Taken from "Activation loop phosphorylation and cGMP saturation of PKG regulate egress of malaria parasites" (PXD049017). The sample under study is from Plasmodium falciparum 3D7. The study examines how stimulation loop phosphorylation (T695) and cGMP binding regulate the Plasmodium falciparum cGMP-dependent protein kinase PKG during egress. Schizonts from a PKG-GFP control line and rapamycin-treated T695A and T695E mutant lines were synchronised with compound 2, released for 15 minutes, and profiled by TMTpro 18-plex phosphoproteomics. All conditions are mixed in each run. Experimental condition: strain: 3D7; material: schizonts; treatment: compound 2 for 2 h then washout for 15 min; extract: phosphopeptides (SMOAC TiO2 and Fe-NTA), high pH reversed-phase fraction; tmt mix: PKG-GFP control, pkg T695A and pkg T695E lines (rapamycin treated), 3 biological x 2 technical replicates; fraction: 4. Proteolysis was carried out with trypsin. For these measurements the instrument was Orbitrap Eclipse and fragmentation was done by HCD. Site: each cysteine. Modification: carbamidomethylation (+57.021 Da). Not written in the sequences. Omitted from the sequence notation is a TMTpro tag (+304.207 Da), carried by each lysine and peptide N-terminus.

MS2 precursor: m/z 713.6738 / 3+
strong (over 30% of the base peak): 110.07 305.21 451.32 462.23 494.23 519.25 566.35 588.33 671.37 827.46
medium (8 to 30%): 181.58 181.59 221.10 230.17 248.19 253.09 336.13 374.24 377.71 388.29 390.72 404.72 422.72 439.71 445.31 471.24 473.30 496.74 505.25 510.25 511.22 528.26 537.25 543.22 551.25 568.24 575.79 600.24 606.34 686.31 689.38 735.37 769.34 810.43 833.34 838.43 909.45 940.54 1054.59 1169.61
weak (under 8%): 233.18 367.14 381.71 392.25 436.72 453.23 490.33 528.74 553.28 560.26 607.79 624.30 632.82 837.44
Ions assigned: y1 at 451.32, y2 at 566.35, y4 at 827.46, y5 at 940.54, y6 at 1054.59, y7 at 1169.61, b3 at 686.31, b4 at 833.34, b6^2 at 543.22, b7^2 at 600.24, y4-17 at 810.43, b2-98 at 473.30, b3-98 at 588.33, b4-98 at 735.37, b4-64 at 769.34, b5-98^2 at 436.72, b6-98^2 at 494.23, b7-98^2 at 551.25, b8-98^2 at 607.79, int HD at 253.09, int HDN at 367.14, imm. H at 110.07, intact tag at 305.21
Candidate peptides:
1. S(ph)VDM(ox)HDNLNFDK (very high)
Mods: phosphorylation on S1 and oxidation on M4 | Calculated mass: 2138.0001 Da | Backbone bonds with an ion: 8 of 11 | Protein match: Cg7 protein (PF3D7_0709400, Q8IBZ5) | Location: 187-198 | Species: Plasmodium falciparum | Measured neutral mass: 2138.000 Da